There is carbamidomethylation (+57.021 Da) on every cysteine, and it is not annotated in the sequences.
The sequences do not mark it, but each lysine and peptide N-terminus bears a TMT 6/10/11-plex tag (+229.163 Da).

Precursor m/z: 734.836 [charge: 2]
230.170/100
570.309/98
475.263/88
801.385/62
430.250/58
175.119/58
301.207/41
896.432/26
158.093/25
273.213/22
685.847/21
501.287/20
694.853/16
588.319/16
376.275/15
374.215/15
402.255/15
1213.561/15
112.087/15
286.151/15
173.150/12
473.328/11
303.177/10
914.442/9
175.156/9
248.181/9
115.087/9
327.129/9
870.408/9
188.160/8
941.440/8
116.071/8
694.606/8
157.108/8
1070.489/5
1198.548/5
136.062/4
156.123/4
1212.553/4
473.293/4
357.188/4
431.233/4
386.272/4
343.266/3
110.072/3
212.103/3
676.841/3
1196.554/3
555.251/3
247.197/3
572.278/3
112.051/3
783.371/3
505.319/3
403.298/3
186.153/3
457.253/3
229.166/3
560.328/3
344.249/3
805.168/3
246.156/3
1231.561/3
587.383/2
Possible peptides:
* AEAS(ph)PNDTAGAR - 0.99
Mods: phosphorylation on S4
Calculated monoisotopic mass: 1467.6558 Da
Intensity explained: 78%
Bonds covered: 9 of 11
Protein: Protein capicua homolog (CIC, Q96RK0)
Protein positions: 1606-1617
Protein's organism: Homo sapiens
Fragment annotation: cleaved tag 230.17 | b4-H3PO4+ 570.31 | y5+ 475.26 | y8+ 801.39 | b2+ 430.25 | y1+ 175.12 | b1+ 301.21 | b7-H3PO4+ 896.43 | y1-NH3+ 158.09 | a1+ 273.21 | prec-H3PO4++ 685.85 | b3+ 501.29 | y4+ 374.22 | a2+ 402.26 | R-NH3 immonium 112.09 | y3-NH3+ 286.15 | y3+ 303.18 | internal PND 327.13 | y9-H3PO4+ 870.41 | y10-H3PO4+ 941.44 | y1-H2O+ 157.11 | y11-H3PO4+ 1070.49 | a3+ 473.29 | y4-NH3+ 357.19 | internal PN 212.10 | y6-H2O+ 572.28 | y8-H2O+ 783.37 | y5-H2O+ 457.25 | y2+ 246.16

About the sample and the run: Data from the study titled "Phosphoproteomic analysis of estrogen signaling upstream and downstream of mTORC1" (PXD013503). Biological source: Homo sapiens. Conditions of this sample: strain: MCF-7; material: cells; mixed conditions: estrogen; estrogen plus rapamycin. Measured on Q Exactive.